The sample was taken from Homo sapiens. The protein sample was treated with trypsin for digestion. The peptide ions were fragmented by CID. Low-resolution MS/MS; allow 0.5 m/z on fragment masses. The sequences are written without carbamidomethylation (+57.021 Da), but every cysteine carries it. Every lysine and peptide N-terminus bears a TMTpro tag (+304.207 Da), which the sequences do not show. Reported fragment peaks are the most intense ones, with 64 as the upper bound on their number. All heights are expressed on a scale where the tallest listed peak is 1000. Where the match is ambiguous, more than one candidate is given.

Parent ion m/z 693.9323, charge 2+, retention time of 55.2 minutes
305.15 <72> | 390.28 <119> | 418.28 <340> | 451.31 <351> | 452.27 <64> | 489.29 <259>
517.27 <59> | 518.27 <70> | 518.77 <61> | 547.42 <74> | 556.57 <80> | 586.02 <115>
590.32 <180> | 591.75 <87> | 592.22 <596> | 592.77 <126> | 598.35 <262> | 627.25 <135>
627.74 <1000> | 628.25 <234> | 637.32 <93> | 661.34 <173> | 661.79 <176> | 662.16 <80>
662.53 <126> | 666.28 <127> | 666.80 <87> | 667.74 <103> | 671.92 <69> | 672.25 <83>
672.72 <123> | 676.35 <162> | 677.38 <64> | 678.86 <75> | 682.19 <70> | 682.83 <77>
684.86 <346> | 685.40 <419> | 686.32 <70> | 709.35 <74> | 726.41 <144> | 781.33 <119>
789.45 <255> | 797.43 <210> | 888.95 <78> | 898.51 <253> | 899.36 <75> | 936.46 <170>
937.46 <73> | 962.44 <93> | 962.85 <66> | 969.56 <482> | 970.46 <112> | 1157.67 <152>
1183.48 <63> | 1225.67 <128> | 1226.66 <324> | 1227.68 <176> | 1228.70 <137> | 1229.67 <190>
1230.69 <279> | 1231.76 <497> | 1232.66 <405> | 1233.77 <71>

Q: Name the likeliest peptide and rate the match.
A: LATAQFK, probability 99%

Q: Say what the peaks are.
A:
y1+	451.31
y2+	598.35
y3+	726.41
y4+	797.43
y5+	898.51
y6+	969.56
b1+	418.28
b2+	489.29
b3+	590.32
b4+	661.34
b5+	789.45
b6+	936.46
y3-NH3+	709.35
a1+	390.28
prec-H2O++	684.86
y1+ isotope	452.27
y5+ isotope	899.36
b6+ isotope	937.46
y6+ isotope	970.46

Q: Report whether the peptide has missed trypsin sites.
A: No missed cleavages.

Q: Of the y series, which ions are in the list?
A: y1, y2, y3, y4, y5 and y6.

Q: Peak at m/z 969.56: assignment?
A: That's y6+ at m/z 969.56, in other words the last 6 residues (ATAQFK), charge 1+.

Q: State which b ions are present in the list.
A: b1, b2, b3, b4, b5 and b6.